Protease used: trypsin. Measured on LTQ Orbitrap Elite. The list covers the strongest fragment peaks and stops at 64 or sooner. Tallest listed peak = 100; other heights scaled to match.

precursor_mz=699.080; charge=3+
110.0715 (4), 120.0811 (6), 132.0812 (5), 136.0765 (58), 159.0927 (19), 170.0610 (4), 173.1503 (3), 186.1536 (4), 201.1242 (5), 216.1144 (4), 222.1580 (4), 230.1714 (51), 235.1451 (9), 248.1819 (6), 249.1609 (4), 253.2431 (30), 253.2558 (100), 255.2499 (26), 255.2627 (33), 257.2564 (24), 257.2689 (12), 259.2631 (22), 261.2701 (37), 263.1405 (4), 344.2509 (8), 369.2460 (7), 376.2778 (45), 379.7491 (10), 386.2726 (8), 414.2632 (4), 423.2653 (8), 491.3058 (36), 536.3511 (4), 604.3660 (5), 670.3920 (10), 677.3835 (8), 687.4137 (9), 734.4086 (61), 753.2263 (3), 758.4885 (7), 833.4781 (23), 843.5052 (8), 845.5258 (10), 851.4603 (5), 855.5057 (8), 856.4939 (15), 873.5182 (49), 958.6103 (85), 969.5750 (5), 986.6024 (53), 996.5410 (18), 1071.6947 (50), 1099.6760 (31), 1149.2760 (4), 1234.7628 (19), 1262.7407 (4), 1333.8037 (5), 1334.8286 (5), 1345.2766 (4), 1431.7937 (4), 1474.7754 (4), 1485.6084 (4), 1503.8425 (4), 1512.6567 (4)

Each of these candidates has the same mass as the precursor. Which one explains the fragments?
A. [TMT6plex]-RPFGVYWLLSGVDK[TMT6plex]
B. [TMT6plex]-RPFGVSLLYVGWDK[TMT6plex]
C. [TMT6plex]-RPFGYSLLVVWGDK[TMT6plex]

B; [TMT6plex]-RPFGVSLLYVGWDK[TMT6plex]. The matched b and y ions number 4 for A, 12 for B and 7 for C.

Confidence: 0.99
Peak annotations: y1 +K[TMT6plex] at 376.2778 | y2 +D at 491.3058 | y3 +W at 677.3835 | y4 +G at 734.4086 | y5 +V at 833.4781 | y6 +Y at 996.5410 | b1 +[TMT6plex]-R at 386.2726 | b4 +PFG at 687.4137 | b6 +VS at 873.5182 | b7 +L at 986.6024 | b8 +L at 1099.6760 | b9 +Y at 1262.7407 | b4-NH3 at 670.3920 | b6-H2O at 855.5057 | b6-NH3 at 856.4939 | b7-NH3 at 969.5750 | a6 at 845.5258 | a7 at 958.6103 | a8 at 1071.6947 | a9 at 1234.7628 | SL internal at 201.1242 | YV-CO internal at 235.1451 | YV internal at 263.1405 | immonium F at 120.0811 | immonium Y at 136.0765 | immonium W at 159.0927 | intact tag at 230.1714